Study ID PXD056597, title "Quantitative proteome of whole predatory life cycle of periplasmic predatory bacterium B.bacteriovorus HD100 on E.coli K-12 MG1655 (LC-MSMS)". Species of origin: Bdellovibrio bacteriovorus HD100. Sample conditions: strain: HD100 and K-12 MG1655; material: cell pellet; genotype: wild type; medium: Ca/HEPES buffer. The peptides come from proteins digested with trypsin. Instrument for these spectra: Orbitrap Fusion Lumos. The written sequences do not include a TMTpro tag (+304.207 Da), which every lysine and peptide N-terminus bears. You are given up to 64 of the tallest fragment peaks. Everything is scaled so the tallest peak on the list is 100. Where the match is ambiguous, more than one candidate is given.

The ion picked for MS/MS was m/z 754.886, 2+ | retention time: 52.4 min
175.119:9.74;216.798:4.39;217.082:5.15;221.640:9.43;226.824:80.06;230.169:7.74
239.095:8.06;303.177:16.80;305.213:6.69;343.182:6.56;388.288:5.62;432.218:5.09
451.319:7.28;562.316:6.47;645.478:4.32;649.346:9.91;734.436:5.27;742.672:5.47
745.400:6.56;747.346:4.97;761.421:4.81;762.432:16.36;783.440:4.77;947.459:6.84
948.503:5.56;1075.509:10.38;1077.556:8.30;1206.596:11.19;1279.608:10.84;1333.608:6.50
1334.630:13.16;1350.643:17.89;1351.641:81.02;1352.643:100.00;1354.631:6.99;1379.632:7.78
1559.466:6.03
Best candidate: EQSLWEEQR
Estimated confidence: 99%
PTMs: only the fixed ones
Monoisotopic mass: 1507.7592 Da
Bond coverage: 8 of 8
Taxon: Bdellovibrio bacteriovorus
Measured neutral mass: 1507.757 Da
Stretches of unproven order: none
Peak assignments:
175.119 → y1
303.177 → y2
432.218 → y3
747.346 → y5
947.459 → y7
1075.509 → y8
562.316 → b2
649.346 → b3
762.432 → b4
948.503 → b5
1077.556 → b6
1206.596 → b7
1334.630 → b8
745.400 → b4-NH3
734.436 → a4
305.213 → cleaved tag